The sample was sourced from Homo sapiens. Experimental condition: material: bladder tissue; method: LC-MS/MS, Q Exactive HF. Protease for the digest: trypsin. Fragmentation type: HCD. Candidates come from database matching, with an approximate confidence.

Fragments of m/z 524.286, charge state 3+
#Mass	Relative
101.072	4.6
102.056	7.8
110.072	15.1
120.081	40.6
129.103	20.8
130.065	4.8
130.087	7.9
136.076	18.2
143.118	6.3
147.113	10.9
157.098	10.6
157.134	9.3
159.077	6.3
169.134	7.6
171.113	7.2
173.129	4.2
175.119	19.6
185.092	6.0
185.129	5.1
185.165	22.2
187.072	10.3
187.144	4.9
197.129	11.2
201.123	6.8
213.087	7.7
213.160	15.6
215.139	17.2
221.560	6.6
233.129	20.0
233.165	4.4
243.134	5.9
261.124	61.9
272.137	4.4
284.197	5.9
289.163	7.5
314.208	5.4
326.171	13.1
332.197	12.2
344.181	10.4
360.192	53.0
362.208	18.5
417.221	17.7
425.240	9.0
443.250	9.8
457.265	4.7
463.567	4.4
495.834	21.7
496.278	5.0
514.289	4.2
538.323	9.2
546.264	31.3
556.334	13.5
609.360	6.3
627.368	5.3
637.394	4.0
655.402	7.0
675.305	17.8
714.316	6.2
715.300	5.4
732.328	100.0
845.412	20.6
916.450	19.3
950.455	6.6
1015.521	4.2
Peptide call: VLETLVALGEEQNR
Chance of being right: 99%
Other candidates: nothing close
Modified residues: none; From protein: HEAT repeat-containing protein 5B (HEATR5B, Q9P2D3); Residues: 1958-1971; Species: Homo sapiens; Neutral mass: 1569.836 Da; Residues whose order the peaks leave open: V1-L2, E3-T4
Ion assignments:
m/z 101.072: immonium Q
m/z 102.056: immonium E
m/z 143.118: internal VA-CO
m/z 157.134: internal AL-CO
m/z 159.077: internal GE-CO
m/z 171.113: internal VA
m/z 175.119: y1+
m/z 185.129: internal AL
m/z 185.165: a2+
m/z 187.072: internal GE
m/z 187.144: internal TL-CO
m/z 197.129: internal TL-H2O
m/z 213.160: b2+
m/z 215.139: internal TL
m/z 243.134: internal LE
m/z 272.137: y2-NH3+
m/z 284.197: internal LVA
m/z 289.163: y2+
m/z 314.208: a3+
m/z 326.171: internal LET-H2O
m/z 344.181: internal LET
m/z 417.221: y3+
m/z 425.240: b4-H2O+
m/z 443.250: b4+
m/z 457.265: internal LETL
m/z 538.323: b5-H2O+
m/z 546.264: y4+
m/z 556.334: b5+
m/z 637.394: b6-H2O+
m/z 655.402: b6+
m/z 675.305: y5+
m/z 714.316: y6-H2O+
m/z 715.300: y6-NH3+
m/z 732.328: y6+
m/z 845.412: y7+
m/z 916.450: y8+
m/z 1015.521: y9+